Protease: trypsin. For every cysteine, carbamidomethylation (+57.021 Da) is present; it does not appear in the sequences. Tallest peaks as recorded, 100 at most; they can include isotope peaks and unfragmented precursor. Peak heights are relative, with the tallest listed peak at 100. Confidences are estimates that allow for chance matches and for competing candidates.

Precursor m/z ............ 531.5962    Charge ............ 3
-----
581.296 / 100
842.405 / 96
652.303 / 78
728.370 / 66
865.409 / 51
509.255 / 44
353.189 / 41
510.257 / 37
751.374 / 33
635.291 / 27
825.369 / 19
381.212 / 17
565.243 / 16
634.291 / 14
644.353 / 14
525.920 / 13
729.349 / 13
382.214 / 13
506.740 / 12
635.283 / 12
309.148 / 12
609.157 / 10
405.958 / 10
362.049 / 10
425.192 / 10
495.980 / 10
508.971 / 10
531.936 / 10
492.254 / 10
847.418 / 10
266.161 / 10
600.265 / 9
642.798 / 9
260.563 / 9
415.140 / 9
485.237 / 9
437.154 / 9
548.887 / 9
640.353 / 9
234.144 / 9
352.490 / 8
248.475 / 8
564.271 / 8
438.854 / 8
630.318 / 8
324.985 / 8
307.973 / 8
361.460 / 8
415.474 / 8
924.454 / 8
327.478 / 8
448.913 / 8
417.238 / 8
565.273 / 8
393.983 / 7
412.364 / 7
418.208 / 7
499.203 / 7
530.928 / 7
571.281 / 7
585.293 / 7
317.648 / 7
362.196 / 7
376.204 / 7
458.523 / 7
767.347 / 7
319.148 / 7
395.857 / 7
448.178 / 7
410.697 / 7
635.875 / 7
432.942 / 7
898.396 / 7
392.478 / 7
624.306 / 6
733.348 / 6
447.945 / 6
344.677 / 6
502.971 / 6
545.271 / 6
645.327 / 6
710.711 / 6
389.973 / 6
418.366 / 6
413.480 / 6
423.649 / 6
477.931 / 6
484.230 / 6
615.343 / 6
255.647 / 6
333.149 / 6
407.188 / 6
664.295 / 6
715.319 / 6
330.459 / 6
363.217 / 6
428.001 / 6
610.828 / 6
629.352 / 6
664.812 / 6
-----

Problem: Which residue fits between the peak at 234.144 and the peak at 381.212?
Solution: A difference of 147.068 is observed; it matches phenylalanine (F), residue mass 147.068.

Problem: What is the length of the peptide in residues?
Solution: 14 amino acid residues.

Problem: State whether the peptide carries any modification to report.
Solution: No modifications to list.

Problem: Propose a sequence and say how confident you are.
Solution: KHPDSSVNFAEFSK
Posterior probability: 0.99

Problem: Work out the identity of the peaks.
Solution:
234.144: y2
381.212: y3
581.296: y5
728.370: y6
842.405: y7
266.161: b2
363.217: b3
652.303: b6
751.374: b7
865.409: b8
506.740: b9++
492.254: y4-H2O
564.271: y5-NH3
825.369: y7-NH3
924.454: y8-NH3
634.291: b6-H2O
635.283: b6-NH3
317.648: b6-H2O++
733.348: b7-H2O
847.418: b8-H2O
715.319: b13-NH3++
624.306: a6
525.920: prec-NH3+++
600.265: internal PDSSVN

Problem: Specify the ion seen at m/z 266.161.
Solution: The m/z 266.161 peak is b2, meaning the first 2 residues (KH), charge 1+.

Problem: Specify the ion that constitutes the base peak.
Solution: m/z 581.296 = y5; the last 5 residues (AEFSK), charge 1+.

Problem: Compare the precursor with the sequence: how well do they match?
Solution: Theoretical m/z 531.5950; mass error +2.3 ppm.

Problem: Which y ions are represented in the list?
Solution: y2, y3, y5, y6 and y7.